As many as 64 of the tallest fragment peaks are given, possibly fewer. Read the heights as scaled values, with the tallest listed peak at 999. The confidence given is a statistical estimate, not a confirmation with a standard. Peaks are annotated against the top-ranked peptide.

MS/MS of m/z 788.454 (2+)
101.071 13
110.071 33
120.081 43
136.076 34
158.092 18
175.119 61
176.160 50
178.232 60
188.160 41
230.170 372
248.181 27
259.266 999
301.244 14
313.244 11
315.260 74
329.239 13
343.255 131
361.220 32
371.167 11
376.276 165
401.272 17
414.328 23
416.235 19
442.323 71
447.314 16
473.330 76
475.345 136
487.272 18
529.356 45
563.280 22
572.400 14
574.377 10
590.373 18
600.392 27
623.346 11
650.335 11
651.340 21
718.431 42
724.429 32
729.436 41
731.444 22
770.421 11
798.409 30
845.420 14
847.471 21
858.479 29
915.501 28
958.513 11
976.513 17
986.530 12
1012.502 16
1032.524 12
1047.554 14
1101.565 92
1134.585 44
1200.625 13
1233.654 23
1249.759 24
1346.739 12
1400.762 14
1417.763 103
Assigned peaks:
ion	m/z
y1	376.276
y2	475.345
y3	590.373
y5	718.431
y6	847.471
y7	976.513
y8	1047.554
y9	1134.585
y10	1233.654
b1	343.255
b2	442.323
b3	529.356
b4	600.392
b5	729.436
b6	858.479
b7	915.501
b8	986.530
b9	1101.565
b10	1200.625
y7-H2O	958.513
a1	315.260
a2	414.328
a4	572.400
whole tag	230.170
Possible sequences: {"(+229.16)-LVSAEEGADVK(+229.16)": "confident"}
Calculated mass: 1574.8921 Da
Share of listed intensity explained: 43%
Backbone bonds with an ion: 10 of 10
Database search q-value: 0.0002
Protein match: Putative PTS system EIIBC component YbbF (ybbF, Q797S1)
Position in protein: 83-93
Measured neutral mass: 1574.893 Da
Residues whose order the peaks leave open: none

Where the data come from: Species of origin: Bacillus subtilis PY79. Cleaved with trypsin. Source instrument: Orbitrap Fusion.